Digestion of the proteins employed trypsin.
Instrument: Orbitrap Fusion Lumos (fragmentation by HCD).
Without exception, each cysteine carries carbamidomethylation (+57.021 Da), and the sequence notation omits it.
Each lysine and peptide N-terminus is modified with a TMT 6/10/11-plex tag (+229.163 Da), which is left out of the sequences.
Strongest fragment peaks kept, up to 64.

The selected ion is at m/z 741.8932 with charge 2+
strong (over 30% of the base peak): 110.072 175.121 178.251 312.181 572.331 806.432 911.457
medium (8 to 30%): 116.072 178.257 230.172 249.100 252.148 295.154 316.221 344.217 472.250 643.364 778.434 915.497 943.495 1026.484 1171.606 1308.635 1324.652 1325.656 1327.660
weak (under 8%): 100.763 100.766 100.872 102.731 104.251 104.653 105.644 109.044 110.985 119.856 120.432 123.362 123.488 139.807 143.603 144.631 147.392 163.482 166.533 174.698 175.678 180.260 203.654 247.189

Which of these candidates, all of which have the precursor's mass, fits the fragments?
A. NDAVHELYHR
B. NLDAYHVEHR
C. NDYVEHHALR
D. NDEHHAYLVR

Answer: B, NLDAYHVEHR. b and y ions matched to peaks: 5 for A, 11 for B, 3 for C and 3 for D.

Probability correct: 99%
Marked peaks:
175.121	y_1
312.181	y_2
911.457	y_7
1026.484	y_8
344.217	b_1
572.331	b_3
643.364	b_4
806.432	b_5
943.495	b_6
472.250	b_6++
1171.606	b_8
295.154	y_2-NH3
316.221	a_1
778.434	a_5
915.497	a_6
110.072	immonium H
230.172	tag ion